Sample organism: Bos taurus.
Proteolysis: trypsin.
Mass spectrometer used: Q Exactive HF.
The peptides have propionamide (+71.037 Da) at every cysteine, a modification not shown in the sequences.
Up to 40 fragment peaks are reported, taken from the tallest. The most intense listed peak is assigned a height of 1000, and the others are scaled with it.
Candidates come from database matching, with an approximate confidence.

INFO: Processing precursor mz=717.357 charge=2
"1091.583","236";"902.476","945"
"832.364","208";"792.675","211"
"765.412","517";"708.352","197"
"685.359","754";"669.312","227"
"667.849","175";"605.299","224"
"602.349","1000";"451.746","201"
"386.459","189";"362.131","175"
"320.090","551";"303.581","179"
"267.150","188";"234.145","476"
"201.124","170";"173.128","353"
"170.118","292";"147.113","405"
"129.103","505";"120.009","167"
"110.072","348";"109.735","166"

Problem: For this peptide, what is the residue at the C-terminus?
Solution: That is lysine (K).

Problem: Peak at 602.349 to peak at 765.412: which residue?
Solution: Gap: 163.063 | Match: tyrosine (Y) | Residue mass: 163.063

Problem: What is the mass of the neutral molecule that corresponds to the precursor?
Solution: 1432.699 Da, where the mass equals 2 times (m/z − 1.00728).

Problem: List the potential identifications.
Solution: GM[+15.9949]DLVHYPSLASK, confident, 99%

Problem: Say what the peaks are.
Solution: 147.11 = y1 | 234.15 = y2 | 602.35 = y6 | 765.41 = y7 | 902.48 = y8 | 451.75 = y8++ | 320.09 = b3 | 669.31 = b6 | 832.36 = b7 | 129.10 = y1-H2O | 685.36 = prec-CH4SO++ | 708.35 = prec-H2O++ | 173.13 = SL-CO internal | 201.12 = SL internal | 110.07 = H immonium

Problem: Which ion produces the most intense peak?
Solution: Peak at m/z 602.349, assigned y6: the last 6 residues (PSLASK), charge 1+.